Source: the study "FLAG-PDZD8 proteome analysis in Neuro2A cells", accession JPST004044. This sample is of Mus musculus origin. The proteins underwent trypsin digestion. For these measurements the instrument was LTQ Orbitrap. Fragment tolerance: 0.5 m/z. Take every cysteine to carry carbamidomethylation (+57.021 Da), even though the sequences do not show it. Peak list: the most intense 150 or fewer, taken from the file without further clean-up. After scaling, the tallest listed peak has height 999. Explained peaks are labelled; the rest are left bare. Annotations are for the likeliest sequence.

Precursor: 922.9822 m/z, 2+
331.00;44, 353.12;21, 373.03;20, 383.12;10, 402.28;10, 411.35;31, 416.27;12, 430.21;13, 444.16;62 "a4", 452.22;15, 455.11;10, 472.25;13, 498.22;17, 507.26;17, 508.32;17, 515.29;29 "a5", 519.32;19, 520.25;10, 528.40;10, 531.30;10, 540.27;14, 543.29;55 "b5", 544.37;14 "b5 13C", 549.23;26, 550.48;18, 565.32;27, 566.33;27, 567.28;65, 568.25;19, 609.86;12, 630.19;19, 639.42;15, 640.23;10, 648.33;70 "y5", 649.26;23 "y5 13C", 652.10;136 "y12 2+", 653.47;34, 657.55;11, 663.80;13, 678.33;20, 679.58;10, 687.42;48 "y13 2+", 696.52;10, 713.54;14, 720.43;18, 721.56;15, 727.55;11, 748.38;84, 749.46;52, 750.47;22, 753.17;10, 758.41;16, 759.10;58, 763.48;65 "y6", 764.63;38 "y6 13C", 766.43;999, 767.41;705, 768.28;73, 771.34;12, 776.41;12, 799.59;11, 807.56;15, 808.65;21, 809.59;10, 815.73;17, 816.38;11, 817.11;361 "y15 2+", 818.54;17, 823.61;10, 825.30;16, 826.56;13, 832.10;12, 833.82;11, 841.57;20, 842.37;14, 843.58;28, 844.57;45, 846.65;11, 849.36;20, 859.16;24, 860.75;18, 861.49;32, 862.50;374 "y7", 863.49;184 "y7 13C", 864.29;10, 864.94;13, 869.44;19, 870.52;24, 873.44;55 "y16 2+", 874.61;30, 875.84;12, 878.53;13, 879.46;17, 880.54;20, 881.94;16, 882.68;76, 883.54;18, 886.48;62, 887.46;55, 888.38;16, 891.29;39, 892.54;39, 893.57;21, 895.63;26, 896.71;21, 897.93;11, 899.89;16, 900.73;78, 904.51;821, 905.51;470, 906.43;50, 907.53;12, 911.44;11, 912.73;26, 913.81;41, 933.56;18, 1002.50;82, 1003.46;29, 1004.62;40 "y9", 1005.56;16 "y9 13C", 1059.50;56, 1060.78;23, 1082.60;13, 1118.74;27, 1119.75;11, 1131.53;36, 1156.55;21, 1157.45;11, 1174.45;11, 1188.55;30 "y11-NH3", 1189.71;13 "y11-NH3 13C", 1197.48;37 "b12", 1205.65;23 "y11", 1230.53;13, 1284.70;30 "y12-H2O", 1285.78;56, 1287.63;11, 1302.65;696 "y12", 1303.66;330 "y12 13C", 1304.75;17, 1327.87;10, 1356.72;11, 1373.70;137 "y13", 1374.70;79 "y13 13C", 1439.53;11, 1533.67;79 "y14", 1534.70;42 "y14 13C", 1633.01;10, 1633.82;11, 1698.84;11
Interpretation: VLVCAPSNAAVDELMKK, very strong, 99%
Bonds covered: 10 of 16 | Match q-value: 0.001 | Protein: Probable helicase senataxin (Setx, A2AKX3) | Location: 1979-1995 | Organism: Mus musculus | Measured neutral mass: 1843.950 Da | Stretches of unproven order: S7-N8, E13-K17